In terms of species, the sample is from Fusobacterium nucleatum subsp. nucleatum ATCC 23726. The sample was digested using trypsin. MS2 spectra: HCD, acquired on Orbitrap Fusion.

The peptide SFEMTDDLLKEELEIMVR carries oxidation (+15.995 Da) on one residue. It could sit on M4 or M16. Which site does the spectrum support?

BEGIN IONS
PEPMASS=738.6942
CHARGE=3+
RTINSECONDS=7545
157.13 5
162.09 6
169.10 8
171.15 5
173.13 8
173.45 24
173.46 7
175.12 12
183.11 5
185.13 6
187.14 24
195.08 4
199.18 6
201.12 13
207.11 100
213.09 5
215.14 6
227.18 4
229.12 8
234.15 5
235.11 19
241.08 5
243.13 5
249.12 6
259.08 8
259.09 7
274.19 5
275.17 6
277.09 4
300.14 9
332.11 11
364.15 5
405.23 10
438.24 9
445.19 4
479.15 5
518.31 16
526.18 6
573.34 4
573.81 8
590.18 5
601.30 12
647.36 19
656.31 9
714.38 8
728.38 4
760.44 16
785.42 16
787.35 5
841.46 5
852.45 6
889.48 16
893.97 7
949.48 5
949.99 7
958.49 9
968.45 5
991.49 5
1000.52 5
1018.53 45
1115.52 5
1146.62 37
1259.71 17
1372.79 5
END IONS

With the modification at M4, the peptide reads SFEM[+15.9949]TDDLLKEELEIMVR. M4 fits y5+ at 647.36, y8+ at 1018.53 and y9+ at 1146.62; the alternative, M16, fails to.

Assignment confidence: confident, 99%
Assigned peaks: 175.12 [y1+], 199.18 [internal-LL-CO], 201.12 [internal-DL-CO], 207.11 [a2+], 215.14 [internal-EL-CO], 227.18 [internal-LL], 229.12 [internal-DL], 235.11 [b2+], 241.08 [internal-EE-H2O], 243.13 [internal-EL], 259.08 [internal-EM[+15.9949]-H2O], 259.09 [internal-EE], 274.19 [y2+], 277.09 [internal-EM[+15.9949]], 332.11 [internal-TDD], 364.15 [b3+], 405.23 [y3+], 445.19 [internal-TDDL], 479.15 [internal-M[+15.9949]TDD], 518.31 [y4+], 573.81 [y9++], 647.36 [y5+], 760.44 [y6+], 852.45 [y14++], 889.48 [y7+], 1000.52 [y8-H2O+], 1018.53 [y8+], 1146.62 [y9+], 1259.71 [y10+], 1372.79 [y11+]